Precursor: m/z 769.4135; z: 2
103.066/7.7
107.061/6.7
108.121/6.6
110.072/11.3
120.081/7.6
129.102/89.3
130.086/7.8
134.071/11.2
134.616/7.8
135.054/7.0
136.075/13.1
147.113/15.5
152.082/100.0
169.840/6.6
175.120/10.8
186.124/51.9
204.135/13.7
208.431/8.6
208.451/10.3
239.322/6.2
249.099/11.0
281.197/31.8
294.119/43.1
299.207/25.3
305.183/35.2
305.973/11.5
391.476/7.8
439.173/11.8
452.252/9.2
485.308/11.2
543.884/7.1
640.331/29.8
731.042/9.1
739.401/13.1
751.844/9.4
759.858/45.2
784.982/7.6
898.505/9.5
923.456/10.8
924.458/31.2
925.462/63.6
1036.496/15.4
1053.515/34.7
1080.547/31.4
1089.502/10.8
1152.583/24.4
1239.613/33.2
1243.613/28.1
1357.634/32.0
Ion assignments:
- y1 +K, 147.113
- y2 +G, 204.135
- y3 +T, 305.183
- y4 +F, 452.252
- y6 +ST, 640.331
- y7 +V, 739.401
- y9 +GE, 925.462
- y10 +Q, 1053.515
- y11 +V, 1152.583
- y12 +S, 1239.613
- b2 +GK, 186.124
- b3 +L, 299.207
- b5 +SV, 485.308
- b9, 898.505
- y1-H2O, 129.102
- y1-NH3, 130.086
- y10-NH3, 1036.496
- b3-H2O, 281.197
- F immonium, 120.081
Candidates:
1. GKLSVQGEVSTFTGK	0.99
Modifications: none
Molecular formula: C67H112N18O23
Calculated mass: 1536.8148 Da
Error: -1.5 ppm
Taxon: Homo sapiens
Order not fixed by the main ion series: G1-K2, G7-E8, S10-T11

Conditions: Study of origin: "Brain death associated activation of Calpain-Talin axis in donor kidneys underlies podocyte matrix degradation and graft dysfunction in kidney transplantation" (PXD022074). The sample derives from Homo sapiens. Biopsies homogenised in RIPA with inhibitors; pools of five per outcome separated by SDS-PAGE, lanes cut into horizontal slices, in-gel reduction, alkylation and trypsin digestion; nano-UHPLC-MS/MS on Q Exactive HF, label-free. Enzymatic digestion was performed using trypsin. What were the spectra measured on? Q Exactive HF.